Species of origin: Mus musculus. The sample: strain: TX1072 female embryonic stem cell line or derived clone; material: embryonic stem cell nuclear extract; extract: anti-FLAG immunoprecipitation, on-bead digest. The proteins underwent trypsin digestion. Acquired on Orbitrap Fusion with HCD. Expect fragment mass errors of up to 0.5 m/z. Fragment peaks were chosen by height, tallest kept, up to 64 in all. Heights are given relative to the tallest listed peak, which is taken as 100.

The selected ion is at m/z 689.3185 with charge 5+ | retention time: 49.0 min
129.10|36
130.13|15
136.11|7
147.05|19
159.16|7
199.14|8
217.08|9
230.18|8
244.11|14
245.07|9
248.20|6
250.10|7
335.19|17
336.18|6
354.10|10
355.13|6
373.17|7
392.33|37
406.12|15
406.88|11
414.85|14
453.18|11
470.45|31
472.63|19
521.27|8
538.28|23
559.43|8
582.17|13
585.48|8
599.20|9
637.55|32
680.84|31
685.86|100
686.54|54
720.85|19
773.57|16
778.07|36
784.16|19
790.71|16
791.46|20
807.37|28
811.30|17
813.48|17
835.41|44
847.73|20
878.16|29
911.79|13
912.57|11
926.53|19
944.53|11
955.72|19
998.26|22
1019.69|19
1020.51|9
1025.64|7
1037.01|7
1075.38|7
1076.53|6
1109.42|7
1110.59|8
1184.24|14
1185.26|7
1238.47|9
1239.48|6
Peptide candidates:
  MEREQHQTEIRDLQDQLSEMHDELDSTK picked at isotope +1: 50%
  MEREQHQ[Deamidated]TEIRDLQDQLSEMHDELDSTK: 30%
Either deamidation, or the instrument picked a heavier isotope.
Peak labels (first sequence):
y1-H2O	129.10
y1	147.05
y2-H2O	230.18
y2	248.20
y3	335.19
b6^2	406.12
b7^2	470.45
y8^2	472.63
y9^2	538.28
b9^2	585.48
b14^3	599.20
b15^3	637.55
precursor-H2O^5	685.86
y18^3	720.85
y7	807.37
b6	811.30
y21^3	835.41
y8	944.53
b15^2	955.72
b24^3	998.26
b16^2	1019.69
y9	1075.38
b18-H2O^2	1110.59
b19^2	1184.24